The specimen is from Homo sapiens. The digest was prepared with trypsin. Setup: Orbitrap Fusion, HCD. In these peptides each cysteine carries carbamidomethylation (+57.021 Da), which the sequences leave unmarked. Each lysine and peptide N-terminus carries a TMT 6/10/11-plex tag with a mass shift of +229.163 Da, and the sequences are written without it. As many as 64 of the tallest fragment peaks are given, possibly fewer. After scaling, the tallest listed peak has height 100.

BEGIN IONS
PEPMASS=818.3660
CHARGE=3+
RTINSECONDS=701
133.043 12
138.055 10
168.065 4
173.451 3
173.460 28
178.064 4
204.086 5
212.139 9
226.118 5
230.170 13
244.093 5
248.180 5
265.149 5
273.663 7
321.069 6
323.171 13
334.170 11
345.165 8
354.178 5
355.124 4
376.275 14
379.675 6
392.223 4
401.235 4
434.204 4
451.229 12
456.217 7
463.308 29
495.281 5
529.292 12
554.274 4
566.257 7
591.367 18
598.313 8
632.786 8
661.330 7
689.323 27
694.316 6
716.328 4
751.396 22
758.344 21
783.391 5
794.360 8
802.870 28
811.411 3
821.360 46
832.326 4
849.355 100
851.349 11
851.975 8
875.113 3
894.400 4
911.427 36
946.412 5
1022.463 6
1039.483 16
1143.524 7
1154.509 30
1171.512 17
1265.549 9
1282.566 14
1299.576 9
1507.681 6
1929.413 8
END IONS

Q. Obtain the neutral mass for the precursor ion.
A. 2452.076 Da, from (m/z − 1.00728) × 3.

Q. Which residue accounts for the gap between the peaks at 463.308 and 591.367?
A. Gap of 128.059 observed, consistent with residue mass 128.059 for glutamine (Q).

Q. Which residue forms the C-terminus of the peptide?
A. Lysine, symbol K.

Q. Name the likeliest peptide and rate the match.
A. GNQCCPPQQN[Deamidated]QCCQSK
Confidence: almost certain, 98%
Also possible: none found

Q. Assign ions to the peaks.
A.
- y1, 376.275
- y2, 463.308
- y3, 591.367
- y4, 751.396
- y5, 911.427
- y5 2+, 456.217
- y6, 1039.483
- y7, 1154.509
- y8, 1282.566
- y10, 1507.681
- y11 2+, 802.870
- b2, 401.235
- b3, 529.292
- b4, 689.323
- b5, 849.355
- b6, 946.412
- b8, 1171.512
- b9, 1299.576
- y5-NH3, 894.400
- y6-NH3, 1022.463
- y8-NH3, 1265.549
- y8-H2O 2+, 632.786
- y11-NH3 2+, 794.360
- b5-NH3, 832.326
- a4, 661.330
- a5, 821.360
- a8, 1143.524
- int(PQ), 226.118
- int(QN[Deamidated]), 244.093
- int(CC), 321.069
- int(PPQ), 323.171
- int(PQQ), 354.178
- int(PPQQ), 451.229
- int(PPQQN[Deamidated]), 566.257
- int(PPQQN[Deamidated]Q), 694.316
- immonium C(cam), 133.043
- whole tag, 230.170

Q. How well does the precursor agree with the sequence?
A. With a calculated m/z of 818.3659, the error comes to +0.2 ppm.

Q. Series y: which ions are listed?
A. y1, y2, y3, y4, y5, y6, y7, y8, y10 and y11.

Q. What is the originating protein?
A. Sperm mitochondrial-associated cysteine-rich protein (SMCP, P49901), residues 15 to 30.

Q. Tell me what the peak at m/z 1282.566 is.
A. The ion observed at m/z 1282.566 is y8. It represents the last 8 residues (QNQCCQSK), charge 1+.